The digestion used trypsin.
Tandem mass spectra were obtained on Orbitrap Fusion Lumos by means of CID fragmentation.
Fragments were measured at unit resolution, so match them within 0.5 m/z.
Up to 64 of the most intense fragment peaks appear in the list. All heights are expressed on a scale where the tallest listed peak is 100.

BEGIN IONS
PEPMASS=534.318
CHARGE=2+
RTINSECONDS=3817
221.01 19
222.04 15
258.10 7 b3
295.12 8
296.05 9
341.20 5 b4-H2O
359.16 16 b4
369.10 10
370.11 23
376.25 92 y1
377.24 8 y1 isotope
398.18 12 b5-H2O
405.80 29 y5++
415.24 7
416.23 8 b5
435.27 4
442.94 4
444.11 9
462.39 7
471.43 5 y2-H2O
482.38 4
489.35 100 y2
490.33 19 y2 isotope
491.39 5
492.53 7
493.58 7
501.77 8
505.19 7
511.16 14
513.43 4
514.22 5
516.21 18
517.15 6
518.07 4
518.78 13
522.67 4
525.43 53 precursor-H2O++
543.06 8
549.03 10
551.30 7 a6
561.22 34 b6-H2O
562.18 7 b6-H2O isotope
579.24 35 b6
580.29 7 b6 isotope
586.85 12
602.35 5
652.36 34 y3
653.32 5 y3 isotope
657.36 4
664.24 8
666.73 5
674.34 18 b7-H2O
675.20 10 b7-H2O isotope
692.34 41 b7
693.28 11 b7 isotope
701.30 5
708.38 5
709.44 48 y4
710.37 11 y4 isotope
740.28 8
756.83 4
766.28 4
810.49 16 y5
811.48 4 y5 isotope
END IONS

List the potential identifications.
SGLTGYIK[+229.1629] [confident]

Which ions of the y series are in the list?
y1, y2, y3, y4 and y5.

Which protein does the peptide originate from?
Signal recognition particle subunit SRP68 (SRP68, Q9UHB9), residues 613 to 620.

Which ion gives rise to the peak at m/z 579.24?
Identity of m/z 579.24: b6 - the first 6 residues (SGLTGY), charge 1+.